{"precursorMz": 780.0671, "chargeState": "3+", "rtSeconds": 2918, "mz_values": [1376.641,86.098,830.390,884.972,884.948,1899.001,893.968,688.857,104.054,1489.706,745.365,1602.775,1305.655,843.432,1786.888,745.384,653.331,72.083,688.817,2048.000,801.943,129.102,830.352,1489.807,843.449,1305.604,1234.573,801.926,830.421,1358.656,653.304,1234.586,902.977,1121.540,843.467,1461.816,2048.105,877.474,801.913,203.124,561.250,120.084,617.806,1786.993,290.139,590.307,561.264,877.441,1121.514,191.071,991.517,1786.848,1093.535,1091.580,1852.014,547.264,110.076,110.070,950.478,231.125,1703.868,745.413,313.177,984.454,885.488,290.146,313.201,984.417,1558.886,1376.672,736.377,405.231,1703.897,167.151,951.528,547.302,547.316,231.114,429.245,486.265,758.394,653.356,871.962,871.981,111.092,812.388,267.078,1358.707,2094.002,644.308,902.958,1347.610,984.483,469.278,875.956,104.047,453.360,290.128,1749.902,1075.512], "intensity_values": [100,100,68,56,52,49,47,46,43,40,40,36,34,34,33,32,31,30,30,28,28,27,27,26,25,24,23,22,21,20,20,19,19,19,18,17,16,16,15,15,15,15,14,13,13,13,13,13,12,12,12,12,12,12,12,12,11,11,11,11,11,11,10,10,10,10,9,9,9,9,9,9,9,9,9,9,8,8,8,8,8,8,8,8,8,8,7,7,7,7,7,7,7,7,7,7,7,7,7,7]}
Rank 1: ELC(cam)GVRDPGHLAAILTTIMVGD
Assignment confidence: very high, 99%
Runners-up: n/a
Molecular formula: C100H168N28O32S2
Calculated monoisotopic mass: 2337.1821 Da
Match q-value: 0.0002
Species: Streptomyces globisporus
Measured neutral mass: 2337.179 Da
Residues whose order the peaks leave open: E1-D7, P8-G9, I18-M19, V20-D22
Peak labels:
290.139	y3
830.390	b7
984.454	b9
1121.514	b10
561.264	b10++
1234.586	b11
617.806	b11++
1305.655	b12
653.331	b12++
1376.672	b13
745.384	b14++
801.926	b15++
1703.897	b16
902.977	b17++
812.388	b7-H2O
644.308	b12-H2O++
1358.656	b13-H2O
736.377	b14-H2O++
843.449	b16-H2O++
893.968	b17-H2O++
313.201	GVR internal
547.302	PGHLAA internal
72.083	V immonium
86.098	L/I immonium
104.054	M immonium
110.070	H immonium

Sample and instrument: The sample was sourced from Streptomyces globisporus. Sample details: material: mycelium; setting: rhizosphere isolate of wild medicinal plants; medium: ISP-4 broth; time: 3 days growth; extract: intracellular proteins, tryptic digest. The digest was prepared with trypsin. Note that the instrument was TripleTOF 5600.